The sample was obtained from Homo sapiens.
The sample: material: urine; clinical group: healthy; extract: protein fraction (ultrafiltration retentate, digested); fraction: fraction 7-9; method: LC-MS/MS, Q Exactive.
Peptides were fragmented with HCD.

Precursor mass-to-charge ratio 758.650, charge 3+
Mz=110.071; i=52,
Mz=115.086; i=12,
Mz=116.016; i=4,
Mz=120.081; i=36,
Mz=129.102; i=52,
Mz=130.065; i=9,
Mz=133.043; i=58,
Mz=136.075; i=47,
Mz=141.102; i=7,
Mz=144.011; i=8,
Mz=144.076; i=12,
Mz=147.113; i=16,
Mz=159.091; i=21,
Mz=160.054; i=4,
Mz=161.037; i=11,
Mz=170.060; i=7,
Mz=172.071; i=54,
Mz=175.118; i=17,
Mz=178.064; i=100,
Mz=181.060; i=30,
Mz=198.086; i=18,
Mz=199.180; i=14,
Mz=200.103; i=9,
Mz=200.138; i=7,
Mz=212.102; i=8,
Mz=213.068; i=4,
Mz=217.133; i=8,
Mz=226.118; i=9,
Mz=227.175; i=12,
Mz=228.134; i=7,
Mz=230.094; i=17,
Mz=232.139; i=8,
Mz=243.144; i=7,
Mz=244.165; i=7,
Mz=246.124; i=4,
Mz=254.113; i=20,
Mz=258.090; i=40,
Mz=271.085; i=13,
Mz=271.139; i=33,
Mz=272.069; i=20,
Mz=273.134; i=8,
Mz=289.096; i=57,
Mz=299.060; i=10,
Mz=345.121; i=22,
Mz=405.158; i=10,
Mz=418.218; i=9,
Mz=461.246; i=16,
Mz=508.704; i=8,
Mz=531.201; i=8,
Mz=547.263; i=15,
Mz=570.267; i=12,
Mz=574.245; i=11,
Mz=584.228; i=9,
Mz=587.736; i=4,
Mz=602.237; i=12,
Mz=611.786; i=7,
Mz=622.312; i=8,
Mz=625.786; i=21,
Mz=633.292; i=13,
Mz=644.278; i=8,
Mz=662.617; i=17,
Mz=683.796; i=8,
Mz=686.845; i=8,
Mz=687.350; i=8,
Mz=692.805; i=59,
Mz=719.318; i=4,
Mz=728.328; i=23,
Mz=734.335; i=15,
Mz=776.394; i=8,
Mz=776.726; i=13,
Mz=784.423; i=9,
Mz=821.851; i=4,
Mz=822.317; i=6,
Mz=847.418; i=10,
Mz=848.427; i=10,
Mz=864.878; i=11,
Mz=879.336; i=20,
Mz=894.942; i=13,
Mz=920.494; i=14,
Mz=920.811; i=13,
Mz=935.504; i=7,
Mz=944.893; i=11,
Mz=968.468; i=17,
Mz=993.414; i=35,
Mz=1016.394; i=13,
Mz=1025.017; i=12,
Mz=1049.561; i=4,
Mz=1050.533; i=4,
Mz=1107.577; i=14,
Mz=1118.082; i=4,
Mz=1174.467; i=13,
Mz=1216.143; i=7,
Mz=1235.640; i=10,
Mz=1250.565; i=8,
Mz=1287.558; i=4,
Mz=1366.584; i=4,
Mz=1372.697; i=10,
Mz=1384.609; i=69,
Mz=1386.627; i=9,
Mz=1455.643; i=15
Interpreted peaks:
ion	m/z
y1	175.118
y2	232.139
y3	418.218
y4	547.263
y6	822.317
y7	879.336
y8	1016.394
y8++	508.704
y10	1174.467
y10++	587.736
y11	1287.558
y11++	644.278
y12	1384.609
y12++	692.805
y13	1455.643
y13++	728.328
y15++	864.878
y16++	944.893
y17++	993.414
y17+++	662.617
b2	289.096
y12-H2O	1366.584
y12-H2O++	683.796
y13-H2O++	719.318
b2-H2O	271.085
b2-NH3	272.069
a1	133.043
internal-PC[Carbamidomethyl]S	345.121
internal-PC[Carbamidomethyl]SW	531.201
internal-PC[Carbamidomethyl]SWA	602.237
imm. H	110.071
imm. W	159.091
Peptide: C[Carbamidomethyl]QPC[Carbamidomethyl]SWAPLGTHGC[Carbamidomethyl]DEWGR (near certain)
Mods: carbamidomethylation on C1, carbamidomethylation on C4 and carbamidomethylation on C14 | Intensity explained: 39% | Backbone bonds with an ion: 14 of 18 | Organism: Homo sapiens | Precursor neutral mass: 2272.928 Da | Order not shown by the fragments: C1-Q2, S5-W6, G10-T11, C14-D15